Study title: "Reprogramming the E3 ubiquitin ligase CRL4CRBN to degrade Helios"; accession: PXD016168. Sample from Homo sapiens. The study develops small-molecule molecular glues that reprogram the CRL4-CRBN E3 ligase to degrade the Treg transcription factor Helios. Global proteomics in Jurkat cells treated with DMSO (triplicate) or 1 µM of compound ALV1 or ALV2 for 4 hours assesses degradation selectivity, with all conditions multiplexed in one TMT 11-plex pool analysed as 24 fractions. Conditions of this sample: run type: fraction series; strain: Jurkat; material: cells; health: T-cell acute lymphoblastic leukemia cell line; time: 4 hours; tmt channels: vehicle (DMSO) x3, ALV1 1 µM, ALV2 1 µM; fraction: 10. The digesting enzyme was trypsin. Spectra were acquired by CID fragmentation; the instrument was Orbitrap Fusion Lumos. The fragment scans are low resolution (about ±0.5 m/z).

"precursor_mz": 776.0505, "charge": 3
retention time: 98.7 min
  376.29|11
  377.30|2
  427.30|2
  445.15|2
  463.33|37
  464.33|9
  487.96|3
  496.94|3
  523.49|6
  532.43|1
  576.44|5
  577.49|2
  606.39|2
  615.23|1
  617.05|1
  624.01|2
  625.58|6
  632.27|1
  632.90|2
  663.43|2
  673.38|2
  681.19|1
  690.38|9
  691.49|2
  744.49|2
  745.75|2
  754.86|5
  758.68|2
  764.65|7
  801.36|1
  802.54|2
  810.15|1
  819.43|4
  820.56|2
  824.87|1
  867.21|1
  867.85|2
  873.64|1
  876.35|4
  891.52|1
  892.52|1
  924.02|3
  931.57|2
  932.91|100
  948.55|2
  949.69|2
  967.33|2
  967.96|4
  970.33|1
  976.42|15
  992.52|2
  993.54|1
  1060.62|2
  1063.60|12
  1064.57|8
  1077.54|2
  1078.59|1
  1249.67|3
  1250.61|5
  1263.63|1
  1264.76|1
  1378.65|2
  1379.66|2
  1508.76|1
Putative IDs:
1. [+229.1629]-DNFGGGNTAWEEENLSK[+229.1629] [0.99]
Formula: C95[13C]8H154N24[15N]2O35 | Calculated mass: 2325.1279 Da | Backbone bonds with an ion: 9 of 16 | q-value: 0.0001 | Source protein: Protein disulfide isomerase CRELD1 (CRELD1, Q96HD1) | Protein positions: 66-82 | Stretches of unproven order: D1-T8
Matched peaks: 376.29: y1, 377.30: y1 iso1, 463.33: y2, 464.33: y2 iso1, 487.96: b8-H2O²⁺, 496.94: b8²⁺, 523.49: b9-H2O²⁺, 576.44: y3, 577.49: y3 iso1, 625.58: b10²⁺, 673.38: y4-NH3, 690.38: y4, 691.49: y4 iso1, 802.54: y5-NH3, 819.43: y5, 820.56: y5 iso1, 932.91: b15²⁺, 948.55: y6, 976.42: b16²⁺, 992.52: b8, 993.54: b8 iso1, 1063.60: b9, 1064.57: b9 iso1, 1077.54: y7, 1078.59: y7 iso1, 1249.67: b10, 1263.63: y8, 1264.76: y8 iso1, 1378.65: b11